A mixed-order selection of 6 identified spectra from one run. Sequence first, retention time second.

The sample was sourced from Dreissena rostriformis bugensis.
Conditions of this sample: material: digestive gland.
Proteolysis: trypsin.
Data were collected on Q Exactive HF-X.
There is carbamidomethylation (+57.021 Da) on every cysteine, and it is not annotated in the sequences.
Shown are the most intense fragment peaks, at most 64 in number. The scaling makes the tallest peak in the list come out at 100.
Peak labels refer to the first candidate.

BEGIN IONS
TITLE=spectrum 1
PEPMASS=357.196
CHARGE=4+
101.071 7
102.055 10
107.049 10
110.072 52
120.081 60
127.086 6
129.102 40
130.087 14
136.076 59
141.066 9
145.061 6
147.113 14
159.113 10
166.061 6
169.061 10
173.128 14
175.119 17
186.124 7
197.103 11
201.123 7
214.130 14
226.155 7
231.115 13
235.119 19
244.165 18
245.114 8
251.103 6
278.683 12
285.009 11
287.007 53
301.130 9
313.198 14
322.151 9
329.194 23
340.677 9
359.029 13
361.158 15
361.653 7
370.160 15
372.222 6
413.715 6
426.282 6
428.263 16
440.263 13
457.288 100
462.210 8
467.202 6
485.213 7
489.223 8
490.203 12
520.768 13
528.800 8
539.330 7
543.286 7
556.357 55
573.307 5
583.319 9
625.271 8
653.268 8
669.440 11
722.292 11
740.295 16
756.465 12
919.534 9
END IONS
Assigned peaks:
101.071,a1
110.072,H immonium
129.102,y1-H2O
130.087,y1-NH3
136.076,Y immonium
145.061,internal-GS
147.113,y1
169.061,b2-NH3
173.128,internal-SL-CO
186.124,y5 3+
201.123,internal-SL
214.130,internal-GR
226.155,y2-H2O
235.119,internal-PH
244.165,y2
245.114,b5-H2O 2+
251.103,internal-YS
278.683,y5 2+
301.130,internal-HY
313.198,internal-VGR
322.151,internal-SPH
370.160,b7-H2O 2+
426.282,internal-LVGR
440.263,y4-NH3
457.288,y4
485.213,internal-SPHY
489.223,b5-H2O
490.203,b5-NH3
528.800,y9 2+
539.330,y5-NH3
556.357,y5
653.268,b6-NH3
669.440,y6
740.295,b7-NH3
756.465,y7
919.534,y8
What it could be:
1) QGSPHYSLVGRPK	99%
Eluted at 36.1 min

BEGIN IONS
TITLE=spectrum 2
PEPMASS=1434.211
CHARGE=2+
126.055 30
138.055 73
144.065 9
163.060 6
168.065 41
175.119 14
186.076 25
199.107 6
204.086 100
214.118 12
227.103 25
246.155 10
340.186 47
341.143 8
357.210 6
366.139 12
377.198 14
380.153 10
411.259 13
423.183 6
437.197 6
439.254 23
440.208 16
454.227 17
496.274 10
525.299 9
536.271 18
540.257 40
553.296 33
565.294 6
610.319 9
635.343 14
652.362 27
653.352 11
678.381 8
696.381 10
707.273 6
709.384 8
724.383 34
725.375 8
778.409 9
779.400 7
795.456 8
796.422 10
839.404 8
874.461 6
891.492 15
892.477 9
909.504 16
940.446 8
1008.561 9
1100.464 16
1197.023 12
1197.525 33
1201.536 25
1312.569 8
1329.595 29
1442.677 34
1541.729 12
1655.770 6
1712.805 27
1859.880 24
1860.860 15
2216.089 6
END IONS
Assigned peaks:
175.119,y1
199.107,internal-PE-CO
214.118,b2
227.103,internal-PE
246.155,y2
340.186,internal-PEL
341.143,internal-NPE
357.210,internal-LVGS
377.198,y3
423.183,b4-NH3
439.254,internal-PELV
440.208,b4
454.227,internal-NPEL
496.274,internal-PELVG
525.299,a5
536.271,b5-NH3
540.257,y4
553.296,b5
635.343,b6-NH3
652.362,b6
653.352,y5
709.384,b7
724.383,y6
778.409,b8-H2O
779.400,b8-NH3
796.422,b8
839.404,y7
891.492,b9-H2O
892.477,b9-NH3
909.504,b9
940.446,y8
1008.561,b10
1201.536,y10
1312.569,y11-NH3
1329.595,y11
1442.677,y12
1541.729,y13
1655.770,y14
1712.805,y15
1859.880,y16
2216.089,y20
What it could be:
1) VNPELVGSLVFGNVIQTCTDAIYMAR	90%
Eluted at 179.3 min

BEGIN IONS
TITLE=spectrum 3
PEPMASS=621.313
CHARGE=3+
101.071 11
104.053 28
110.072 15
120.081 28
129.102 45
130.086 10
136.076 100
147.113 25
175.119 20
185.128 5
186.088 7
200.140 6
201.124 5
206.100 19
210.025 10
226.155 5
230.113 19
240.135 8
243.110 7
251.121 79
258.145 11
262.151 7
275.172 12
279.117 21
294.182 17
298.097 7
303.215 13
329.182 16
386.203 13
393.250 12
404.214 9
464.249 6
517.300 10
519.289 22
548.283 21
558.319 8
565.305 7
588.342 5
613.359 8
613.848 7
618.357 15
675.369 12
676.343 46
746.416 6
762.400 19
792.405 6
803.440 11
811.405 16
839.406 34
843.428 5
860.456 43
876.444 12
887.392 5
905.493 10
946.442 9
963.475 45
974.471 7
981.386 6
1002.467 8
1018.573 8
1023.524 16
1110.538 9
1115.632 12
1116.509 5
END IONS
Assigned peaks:
101.071,Q immonium
136.076,Y immonium
175.119,y1
243.110,internal-GGQ
303.215,y2
519.289,y4
548.283,b4
618.357,y5
676.343,b5
746.416,y6
803.440,y7
811.405,a6
839.406,b6
843.428,y8-NH3
860.456,y8
974.471,a7
1002.467,b7
1023.524,y9
1116.509,b9
What it could be:
1) RLYDQYYGGQVSEKR	99%
Eluted at 53.2 min

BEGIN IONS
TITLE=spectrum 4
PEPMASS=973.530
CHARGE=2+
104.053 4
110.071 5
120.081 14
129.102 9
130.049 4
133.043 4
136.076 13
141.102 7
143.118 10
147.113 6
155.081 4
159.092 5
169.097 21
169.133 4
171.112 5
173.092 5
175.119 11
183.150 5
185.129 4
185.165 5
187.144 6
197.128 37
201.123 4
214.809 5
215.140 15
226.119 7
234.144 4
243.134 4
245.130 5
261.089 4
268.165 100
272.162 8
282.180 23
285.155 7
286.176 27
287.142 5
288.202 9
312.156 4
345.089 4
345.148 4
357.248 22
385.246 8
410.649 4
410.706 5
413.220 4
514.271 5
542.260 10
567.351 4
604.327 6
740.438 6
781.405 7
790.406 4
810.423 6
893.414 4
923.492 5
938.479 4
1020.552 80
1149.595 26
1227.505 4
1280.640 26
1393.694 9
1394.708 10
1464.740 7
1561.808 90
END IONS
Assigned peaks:
104.053,M immonium
136.076,Y immonium
141.102,internal-PA-CO
143.118,internal-AV-CO
155.081,internal-TA-H2O
169.097,internal-PA
171.112,internal-AV
173.092,internal-TA
175.119,y1
185.129,internal-AL
187.144,a2
197.128,b2-H2O
215.140,b2
243.134,internal-EI
245.130,internal-LM
261.089,internal-ME
268.165,b3-H2O
272.162,internal-TAV
282.180,internal-PAL
286.176,b3
288.202,y2
357.248,a4
385.246,b4
413.220,internal-PALM
542.260,internal-PALME
781.405,y13 2+
810.423,y6
923.492,y7
1020.552,y8
1149.595,y9
1280.640,y10
1464.740,y12
1561.808,y13
What it could be:
1) LTAVPALMEPIYMVEIR	99%
Eluted at 164.2 min

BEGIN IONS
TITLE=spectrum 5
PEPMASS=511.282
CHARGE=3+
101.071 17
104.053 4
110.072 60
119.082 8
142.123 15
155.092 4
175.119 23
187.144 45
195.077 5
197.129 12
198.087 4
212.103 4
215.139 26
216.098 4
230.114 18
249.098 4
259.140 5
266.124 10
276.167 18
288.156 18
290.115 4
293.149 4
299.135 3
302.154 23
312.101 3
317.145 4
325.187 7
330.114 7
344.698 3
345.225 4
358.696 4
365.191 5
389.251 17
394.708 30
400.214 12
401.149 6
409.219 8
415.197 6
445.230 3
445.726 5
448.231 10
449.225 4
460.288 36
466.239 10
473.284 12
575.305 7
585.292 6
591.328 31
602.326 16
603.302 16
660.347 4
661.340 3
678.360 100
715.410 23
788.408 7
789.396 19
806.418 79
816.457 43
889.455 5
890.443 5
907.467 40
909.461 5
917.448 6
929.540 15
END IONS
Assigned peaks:
101.071,Q immonium
110.072,H immonium
175.119,y1
249.098,b2-NH3
266.124,b2
293.149,b5-H2O 2+
302.154,b5 2+
345.225,y3
358.696,b6 2+
365.191,b3
400.214,b7-H2O 2+
409.219,b7 2+
448.231,b4-H2O
466.239,b4
473.284,y4
575.305,a5
585.292,b5-H2O
602.326,y5
603.302,b5
715.410,y6
816.457,y7
929.540,y8
What it could be:
1) HQVTHITLEQGIR	99%
Eluted at 50.8 min

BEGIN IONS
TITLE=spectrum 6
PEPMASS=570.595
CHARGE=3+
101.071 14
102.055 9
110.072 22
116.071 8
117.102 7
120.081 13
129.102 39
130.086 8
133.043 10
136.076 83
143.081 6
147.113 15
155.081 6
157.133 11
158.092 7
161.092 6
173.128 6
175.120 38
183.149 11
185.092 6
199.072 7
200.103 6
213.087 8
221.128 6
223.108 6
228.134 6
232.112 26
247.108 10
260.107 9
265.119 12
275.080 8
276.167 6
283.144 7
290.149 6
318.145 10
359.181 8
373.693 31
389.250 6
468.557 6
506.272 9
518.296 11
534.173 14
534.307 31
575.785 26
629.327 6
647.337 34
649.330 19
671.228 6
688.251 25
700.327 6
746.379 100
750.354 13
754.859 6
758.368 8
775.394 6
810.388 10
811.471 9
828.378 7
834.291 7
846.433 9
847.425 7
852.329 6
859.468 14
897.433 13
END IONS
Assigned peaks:
133.043,a1
136.076,Y immonium
155.081,internal-PG
158.092,y1-NH3
175.120,y1
185.092,internal-PD-CO
213.087,internal-PD
232.112,a2
260.107,b2
275.080,internal-CN
318.145,internal-PGY
373.693,y7 2+
534.173,b4
534.307,y5
649.330,y6
671.228,b6-NH3
688.251,b6
746.379,y7
834.291,b7-NH3
859.468,y8
What it could be:
1) CVCNPGYLPDSSGKR	99%
Probably co-isolated: EDSYEETIR, charge 2, m/z 571.25; its peaks: y3 389.250, y4 518.296, y5 647.337, y7 897.433
Eluted at 52.4 min